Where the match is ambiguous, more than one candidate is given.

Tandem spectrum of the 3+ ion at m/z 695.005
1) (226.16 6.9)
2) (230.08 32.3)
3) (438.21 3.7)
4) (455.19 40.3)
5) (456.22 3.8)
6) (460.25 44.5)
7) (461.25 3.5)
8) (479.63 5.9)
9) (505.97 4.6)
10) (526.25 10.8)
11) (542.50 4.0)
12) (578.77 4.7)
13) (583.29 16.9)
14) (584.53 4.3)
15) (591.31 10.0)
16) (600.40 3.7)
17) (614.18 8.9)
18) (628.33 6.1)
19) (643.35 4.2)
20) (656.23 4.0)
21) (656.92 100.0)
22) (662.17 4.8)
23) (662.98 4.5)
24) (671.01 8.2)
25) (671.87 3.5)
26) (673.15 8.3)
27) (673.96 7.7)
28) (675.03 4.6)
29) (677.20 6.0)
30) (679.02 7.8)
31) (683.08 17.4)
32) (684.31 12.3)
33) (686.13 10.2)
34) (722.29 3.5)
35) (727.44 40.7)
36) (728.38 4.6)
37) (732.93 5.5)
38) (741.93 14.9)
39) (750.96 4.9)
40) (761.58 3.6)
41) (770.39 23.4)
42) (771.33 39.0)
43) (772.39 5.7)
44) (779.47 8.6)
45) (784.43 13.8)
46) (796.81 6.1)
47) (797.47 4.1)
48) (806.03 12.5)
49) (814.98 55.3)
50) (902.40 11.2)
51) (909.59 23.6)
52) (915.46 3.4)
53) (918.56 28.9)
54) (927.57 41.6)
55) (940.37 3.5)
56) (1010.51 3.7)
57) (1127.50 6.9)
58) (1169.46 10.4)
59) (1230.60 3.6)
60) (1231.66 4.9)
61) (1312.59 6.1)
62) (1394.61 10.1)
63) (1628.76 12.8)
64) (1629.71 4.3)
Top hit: [TMT6plex]-TEPGIGPEGNMSTGAPQPN - almost certain
Modifications: a TMT 6/10/11-plex tag on the N-terminus
Elemental formula: C84[13C]4H140N23[15N]O32S
Intensity explained: 74%
Backbone bonds with an ion: 12 of 18
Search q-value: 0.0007
Taxon: Homo sapiens
Precursor neutral mass: 2081.993 Da
Specificity: one end was not made by the enzyme
Order taken from the database: T1-E2, P3-G4, P7-E8, G9-N10, P16-Q17, P18-N19
Peak assignments: y2 (230.08), y4-NH3 (438.21), y4 (455.19), y4 13C (456.22), b2 (460.25), b2 13C (461.25), y5 (526.25), y6 (583.29), b10++ (591.31), b4 (614.18), b11++ (656.92), y7 (684.31), b5 (727.44), b5 13C (728.38), b13-H2O++ (741.93), b13++ (750.96), b14-H2O++ (770.39), y8 (771.33), y8 13C (772.39), b14++ (779.47), b6 (784.43), b15-H2O++ (806.03), b15++ (814.98), y9 (902.40), b17-H2O++ (918.56), b17++ (927.57), b8 (1010.51), b11 (1312.59), b15 (1628.76), b15 13C (1629.71)

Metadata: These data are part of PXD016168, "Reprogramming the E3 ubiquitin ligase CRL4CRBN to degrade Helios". The sample under study is from Homo sapiens. Sample conditions: run type: fraction series; strain: Jurkat; material: cells; health: T-cell acute lymphoblastic leukemia cell line; time: 4 hours; tmt channels: vehicle (DMSO) x3, ALV1 1 µM, ALV2 1 µM; fraction: 6. Cleaved with trypsin. Instrument: Orbitrap Fusion Lumos; fragmentation: CID. Fragment m/z values are accurate only to about 0.5.